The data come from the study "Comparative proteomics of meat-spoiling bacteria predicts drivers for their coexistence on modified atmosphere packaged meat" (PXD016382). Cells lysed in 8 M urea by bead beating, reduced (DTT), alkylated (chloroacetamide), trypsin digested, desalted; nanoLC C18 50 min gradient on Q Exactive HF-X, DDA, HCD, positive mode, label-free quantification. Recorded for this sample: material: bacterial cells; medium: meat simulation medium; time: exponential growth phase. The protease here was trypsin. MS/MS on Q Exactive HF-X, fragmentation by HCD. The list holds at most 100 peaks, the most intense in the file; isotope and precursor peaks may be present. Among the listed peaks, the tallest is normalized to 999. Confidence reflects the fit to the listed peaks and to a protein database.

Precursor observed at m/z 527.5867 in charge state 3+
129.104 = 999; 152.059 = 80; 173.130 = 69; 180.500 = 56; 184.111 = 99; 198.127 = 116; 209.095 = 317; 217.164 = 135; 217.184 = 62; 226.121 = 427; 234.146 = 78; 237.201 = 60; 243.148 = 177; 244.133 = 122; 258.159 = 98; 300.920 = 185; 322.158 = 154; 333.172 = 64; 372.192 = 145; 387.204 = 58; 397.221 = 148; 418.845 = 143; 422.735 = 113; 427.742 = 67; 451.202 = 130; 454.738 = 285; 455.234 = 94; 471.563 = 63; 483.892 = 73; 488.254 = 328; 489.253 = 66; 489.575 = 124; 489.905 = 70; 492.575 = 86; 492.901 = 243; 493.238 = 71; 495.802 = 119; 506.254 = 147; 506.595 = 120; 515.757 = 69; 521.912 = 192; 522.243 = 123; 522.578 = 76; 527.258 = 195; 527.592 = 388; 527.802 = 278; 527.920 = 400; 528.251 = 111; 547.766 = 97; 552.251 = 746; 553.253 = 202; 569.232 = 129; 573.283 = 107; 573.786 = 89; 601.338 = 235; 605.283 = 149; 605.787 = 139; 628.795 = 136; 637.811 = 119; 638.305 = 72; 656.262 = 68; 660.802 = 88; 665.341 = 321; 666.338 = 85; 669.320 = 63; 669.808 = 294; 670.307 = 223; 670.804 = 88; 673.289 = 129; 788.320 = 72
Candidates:
  NKEN[Deamidated]ADDKITEM[Oxidation]R (confidence 0.98)
Mods: deamidation on N4 and oxidation on M12 | Monoisotopic mass: 1579.7148 Da | Bond coverage: 9 of 12 | Observed mass: 1579.738 Da | Order taken from the database: N1-K2, A5-D6, M12-R13
Fragment assignments:
322.158 y2
451.202 y3
552.251 y4
665.341 y5
333.172 y5²⁺
397.221 y6²⁺
454.738 y7²⁺
547.766 y9²⁺
605.283 y10²⁺
669.808 y11²⁺
243.148 b2
372.192 b3
673.289 b6
788.320 b7
258.159 y2-CH4SO
387.204 y3-CH4SO
488.254 y4-CH4SO
601.338 y5-CH4SO
422.735 y7-CH4SO²⁺
573.283 y10-CH4SO²⁺
660.802 y11-H2O²⁺
226.121 b2-NH3
656.262 b6-NH3
506.254 b9-H2O²⁺
521.912 prec-NH3³⁺
244.133 internal DK
489.253 y4-CH4SO isotope
522.243 prec-NH3³⁺ isotope
522.578 prec-NH3³⁺ 2nd isotope
553.253 y4 isotope
573.786 y10-CH4SO²⁺ isotope
605.787 y10²⁺ isotope
666.338 y5 isotope
670.307 y11²⁺ isotope
670.804 y11²⁺ 2nd isotope